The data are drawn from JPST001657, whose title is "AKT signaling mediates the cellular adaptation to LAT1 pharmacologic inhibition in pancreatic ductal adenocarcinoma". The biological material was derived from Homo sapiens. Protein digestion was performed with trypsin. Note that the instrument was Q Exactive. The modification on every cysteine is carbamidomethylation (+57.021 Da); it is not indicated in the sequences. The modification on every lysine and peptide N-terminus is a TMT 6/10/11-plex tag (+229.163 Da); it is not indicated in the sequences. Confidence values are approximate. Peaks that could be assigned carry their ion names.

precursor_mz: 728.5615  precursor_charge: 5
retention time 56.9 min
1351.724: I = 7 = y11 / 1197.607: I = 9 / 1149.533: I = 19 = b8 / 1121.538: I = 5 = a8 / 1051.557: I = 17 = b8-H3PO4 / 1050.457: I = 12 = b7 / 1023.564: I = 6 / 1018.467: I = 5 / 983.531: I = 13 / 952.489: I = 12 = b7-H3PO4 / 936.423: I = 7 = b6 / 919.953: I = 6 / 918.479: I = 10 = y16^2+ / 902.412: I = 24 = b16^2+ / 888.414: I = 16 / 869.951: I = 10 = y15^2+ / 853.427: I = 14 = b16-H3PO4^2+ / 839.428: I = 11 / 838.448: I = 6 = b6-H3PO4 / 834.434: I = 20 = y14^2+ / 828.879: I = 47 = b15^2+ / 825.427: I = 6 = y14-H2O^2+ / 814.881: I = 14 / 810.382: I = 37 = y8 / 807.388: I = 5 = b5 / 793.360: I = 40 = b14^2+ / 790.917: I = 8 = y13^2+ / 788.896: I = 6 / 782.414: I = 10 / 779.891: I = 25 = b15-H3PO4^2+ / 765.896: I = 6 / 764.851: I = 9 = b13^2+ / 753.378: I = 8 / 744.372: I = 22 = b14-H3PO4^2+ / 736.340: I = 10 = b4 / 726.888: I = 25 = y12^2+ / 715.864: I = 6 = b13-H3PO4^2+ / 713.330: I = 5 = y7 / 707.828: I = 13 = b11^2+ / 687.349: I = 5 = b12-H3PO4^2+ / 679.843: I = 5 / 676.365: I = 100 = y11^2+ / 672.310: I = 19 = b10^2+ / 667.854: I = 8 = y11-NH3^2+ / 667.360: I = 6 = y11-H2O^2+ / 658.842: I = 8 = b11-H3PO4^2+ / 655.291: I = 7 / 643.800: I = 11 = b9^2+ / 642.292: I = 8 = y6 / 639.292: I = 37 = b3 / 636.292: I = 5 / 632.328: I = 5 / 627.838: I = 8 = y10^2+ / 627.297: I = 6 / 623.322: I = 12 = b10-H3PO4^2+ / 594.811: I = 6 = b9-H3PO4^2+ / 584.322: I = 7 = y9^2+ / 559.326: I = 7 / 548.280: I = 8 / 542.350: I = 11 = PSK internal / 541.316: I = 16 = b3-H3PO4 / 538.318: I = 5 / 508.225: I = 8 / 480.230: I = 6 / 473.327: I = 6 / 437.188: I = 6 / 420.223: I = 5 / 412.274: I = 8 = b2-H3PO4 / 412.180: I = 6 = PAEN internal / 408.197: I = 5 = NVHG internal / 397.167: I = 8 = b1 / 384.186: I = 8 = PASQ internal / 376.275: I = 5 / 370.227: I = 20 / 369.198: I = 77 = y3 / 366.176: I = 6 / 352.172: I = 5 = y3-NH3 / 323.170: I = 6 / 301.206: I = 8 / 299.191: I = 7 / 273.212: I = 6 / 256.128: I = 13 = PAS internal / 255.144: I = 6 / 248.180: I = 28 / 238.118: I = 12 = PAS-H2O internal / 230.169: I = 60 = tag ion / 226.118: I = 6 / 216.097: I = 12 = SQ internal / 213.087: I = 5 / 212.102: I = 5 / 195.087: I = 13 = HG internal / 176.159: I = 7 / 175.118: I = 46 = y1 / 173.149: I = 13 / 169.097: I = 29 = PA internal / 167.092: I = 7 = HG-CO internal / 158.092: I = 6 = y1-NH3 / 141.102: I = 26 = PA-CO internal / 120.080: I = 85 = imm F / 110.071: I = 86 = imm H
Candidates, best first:
#1 S[Phospho]LEPAENVHGAGGGAFPASQTPSKPASADGHR (prob. 0.99)
Mods: phosphorylation on S1; Calculated monoisotopic mass: 3637.7680 Da; Backbone bonds with an ion: 26 of 31; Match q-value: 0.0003; Precursor neutral mass: 3637.771 Da